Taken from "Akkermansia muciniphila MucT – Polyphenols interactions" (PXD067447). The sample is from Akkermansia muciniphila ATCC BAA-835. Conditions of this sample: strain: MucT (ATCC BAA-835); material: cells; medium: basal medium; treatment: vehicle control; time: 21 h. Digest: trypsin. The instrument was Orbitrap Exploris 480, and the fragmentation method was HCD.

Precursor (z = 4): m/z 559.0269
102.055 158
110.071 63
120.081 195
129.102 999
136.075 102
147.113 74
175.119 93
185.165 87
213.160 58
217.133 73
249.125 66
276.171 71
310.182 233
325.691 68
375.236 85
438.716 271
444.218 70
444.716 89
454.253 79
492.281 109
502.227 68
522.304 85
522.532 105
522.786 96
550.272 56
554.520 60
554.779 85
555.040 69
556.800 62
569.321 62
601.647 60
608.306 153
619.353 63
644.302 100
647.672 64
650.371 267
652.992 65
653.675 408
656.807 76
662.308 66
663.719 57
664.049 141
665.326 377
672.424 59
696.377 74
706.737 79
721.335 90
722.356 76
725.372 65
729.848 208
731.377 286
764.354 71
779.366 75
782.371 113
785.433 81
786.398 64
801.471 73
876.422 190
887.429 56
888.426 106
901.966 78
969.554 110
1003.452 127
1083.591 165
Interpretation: EFKGAELENCEARHPFLSR
Estimated probability: 0.99
Modified residues: none
Monoisotopic mass: 2232.0746 Da
Precursor mass error: +1.7 ppm
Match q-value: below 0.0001
Taxon: Akkermansia muciniphila
Residues the ladder does not order: E1-F2, K3-E6, A12-H14, L17-S18
Fragment ions: y_1 = 175.12, y_3 = 375.24, y_4 = 522.30, y_5 = 619.35, y_5²⁺ = 310.18, y_8²⁺ = 492.28, y_9²⁺ = 556.80, y_10²⁺ = 608.31, y_11²⁺ = 665.33, y_12²⁺ = 729.85, y_13²⁺ = 786.40, y_17³⁺ = 652.99, b_6 = 662.31, y_11-NH3²⁺ = 656.81, y_12-NH3²⁺ = 721.34, b_4-H2O = 444.22, b_6-H2O = 644.30, a_1 = 102.06, a_2 = 249.13, precursor-H2O⁴⁺ = 554.52, immonium H = 110.07, immonium F = 120.08